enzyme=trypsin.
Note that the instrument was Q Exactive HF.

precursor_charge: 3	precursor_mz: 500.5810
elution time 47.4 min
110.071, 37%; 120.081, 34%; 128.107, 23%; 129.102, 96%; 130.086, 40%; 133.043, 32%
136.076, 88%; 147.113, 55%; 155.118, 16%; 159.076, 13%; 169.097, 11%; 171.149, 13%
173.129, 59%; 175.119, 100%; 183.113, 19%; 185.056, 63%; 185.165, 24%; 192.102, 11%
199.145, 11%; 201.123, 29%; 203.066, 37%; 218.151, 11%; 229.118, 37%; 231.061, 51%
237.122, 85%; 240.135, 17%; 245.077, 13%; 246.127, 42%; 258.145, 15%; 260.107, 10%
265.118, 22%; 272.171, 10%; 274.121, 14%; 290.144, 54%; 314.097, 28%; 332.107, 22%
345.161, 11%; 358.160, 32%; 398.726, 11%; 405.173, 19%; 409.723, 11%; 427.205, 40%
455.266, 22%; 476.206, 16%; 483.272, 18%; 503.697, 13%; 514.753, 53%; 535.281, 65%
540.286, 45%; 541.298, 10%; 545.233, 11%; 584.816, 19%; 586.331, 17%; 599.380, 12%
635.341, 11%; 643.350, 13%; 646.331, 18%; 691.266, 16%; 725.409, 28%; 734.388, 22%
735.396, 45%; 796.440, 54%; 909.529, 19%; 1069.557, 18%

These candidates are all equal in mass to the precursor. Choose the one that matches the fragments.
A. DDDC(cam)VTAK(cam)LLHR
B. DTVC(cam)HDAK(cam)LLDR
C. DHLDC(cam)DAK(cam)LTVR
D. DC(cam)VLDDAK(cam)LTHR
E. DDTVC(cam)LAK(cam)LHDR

Option: E; peptide: DDTVC(cam)LAK(cam)LHDR. Matches (b and y ions) = 3 for A, 2 for B, 1 for C, 1 for D and 15 for E.

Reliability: 0.90
Fragment ions:
mz,ion
175.119,y1
290.144,y2
427.205,y3
540.286,y4
725.409,y5
796.440,y6
398.726,y6(2+)
909.529,y7
455.266,y7(2+)
1069.557,y8
535.281,y8(2+)
584.816,y9(2+)
635.341,y10(2+)
231.061,b2
332.107,b3
314.097,b3-H2O
203.066,a2
345.161,int. C(cam)LA
110.071,imm H
133.043,imm C(cam)